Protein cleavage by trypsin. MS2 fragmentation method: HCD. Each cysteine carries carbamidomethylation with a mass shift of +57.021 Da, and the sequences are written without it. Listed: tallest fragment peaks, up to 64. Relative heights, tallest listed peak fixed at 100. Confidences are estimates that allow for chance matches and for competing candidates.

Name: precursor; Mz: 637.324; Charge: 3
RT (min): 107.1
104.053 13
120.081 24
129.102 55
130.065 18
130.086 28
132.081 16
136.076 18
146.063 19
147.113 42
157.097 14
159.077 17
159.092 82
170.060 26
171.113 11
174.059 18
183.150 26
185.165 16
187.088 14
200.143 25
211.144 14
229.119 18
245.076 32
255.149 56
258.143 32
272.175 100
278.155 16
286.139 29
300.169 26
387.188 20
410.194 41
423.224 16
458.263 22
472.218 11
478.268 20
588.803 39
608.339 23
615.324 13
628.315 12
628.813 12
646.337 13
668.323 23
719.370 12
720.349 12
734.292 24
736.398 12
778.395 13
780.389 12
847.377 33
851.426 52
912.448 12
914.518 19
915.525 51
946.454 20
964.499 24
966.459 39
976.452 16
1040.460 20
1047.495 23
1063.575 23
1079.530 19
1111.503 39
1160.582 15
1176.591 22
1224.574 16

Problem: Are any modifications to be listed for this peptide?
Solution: Yes; acetylation on the N-terminus.

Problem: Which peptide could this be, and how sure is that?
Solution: [+42.0106]-MDPHNPIVLDQGTGFVK (prob. 0.99)

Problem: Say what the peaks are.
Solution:
ion	m/z
imm. M	104.053
imm. F	120.081
y1-H2O	129.102
y1-NH3	130.086
a1	146.063
y1	147.113
b1	174.059
y6	608.339
y7-NH3	719.370
b6	734.292
y7	736.398
b7	847.377
y8	851.426
y10	1063.575